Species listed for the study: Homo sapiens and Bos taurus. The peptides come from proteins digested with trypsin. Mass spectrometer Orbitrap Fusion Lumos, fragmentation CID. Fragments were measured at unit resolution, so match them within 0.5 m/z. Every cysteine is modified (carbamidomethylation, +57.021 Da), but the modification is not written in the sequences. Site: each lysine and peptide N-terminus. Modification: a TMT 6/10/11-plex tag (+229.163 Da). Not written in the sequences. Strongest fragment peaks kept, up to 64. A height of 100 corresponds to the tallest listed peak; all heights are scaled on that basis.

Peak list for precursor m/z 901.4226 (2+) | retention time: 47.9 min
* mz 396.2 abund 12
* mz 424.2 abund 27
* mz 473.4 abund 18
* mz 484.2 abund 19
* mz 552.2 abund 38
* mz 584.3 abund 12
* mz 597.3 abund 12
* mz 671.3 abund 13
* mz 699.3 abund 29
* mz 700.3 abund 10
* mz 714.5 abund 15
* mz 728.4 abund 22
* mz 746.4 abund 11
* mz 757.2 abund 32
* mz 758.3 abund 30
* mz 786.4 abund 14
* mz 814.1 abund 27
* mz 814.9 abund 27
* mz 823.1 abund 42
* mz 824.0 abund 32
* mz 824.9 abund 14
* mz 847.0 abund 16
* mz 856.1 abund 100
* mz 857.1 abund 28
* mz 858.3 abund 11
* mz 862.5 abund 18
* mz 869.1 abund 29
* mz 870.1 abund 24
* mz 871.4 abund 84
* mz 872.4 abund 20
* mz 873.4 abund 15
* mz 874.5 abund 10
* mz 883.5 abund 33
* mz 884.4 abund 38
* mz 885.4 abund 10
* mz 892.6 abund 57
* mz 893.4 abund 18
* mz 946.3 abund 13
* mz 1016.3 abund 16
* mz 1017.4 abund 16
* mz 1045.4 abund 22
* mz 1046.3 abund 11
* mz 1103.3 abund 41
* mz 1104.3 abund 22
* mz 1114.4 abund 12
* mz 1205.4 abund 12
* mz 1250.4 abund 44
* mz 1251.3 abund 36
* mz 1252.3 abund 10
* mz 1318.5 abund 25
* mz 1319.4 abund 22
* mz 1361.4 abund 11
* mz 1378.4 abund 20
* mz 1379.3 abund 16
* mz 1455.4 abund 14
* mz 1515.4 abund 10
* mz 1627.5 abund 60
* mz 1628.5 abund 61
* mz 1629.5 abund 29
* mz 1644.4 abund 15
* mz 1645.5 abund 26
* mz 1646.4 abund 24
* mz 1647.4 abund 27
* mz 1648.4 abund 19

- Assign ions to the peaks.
  484.2 y4; 597.3 y5; 757.2 y6; 856.1 y7; 1016.3 y8; 1103.3 y9; 1250.4 y10; 1378.4 y11; 1515.4 y12; 424.2 b2; 552.2 b3; 699.3 b4; 786.4 b5; 946.3 b6; 1045.4 b7; 1205.4 b8; 1318.5 b9; 1455.4 b10; 728.4 b10 2+; 1627.5 b12; 1361.4 y11-NH3; 396.2 a2; 671.3 a4; 892.6 prec-H2O 2+; 700.3 b4 iso1; 857.1 y7 iso1; 1046.3 b7 iso1; 1104.3 y9 iso1; 1251.3 y10 iso1; 1319.4 b9 iso1; 1379.3 y11 iso1; 1628.5 b12 iso1

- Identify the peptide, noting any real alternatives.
  GHQFSCVCLHGDR (0.99)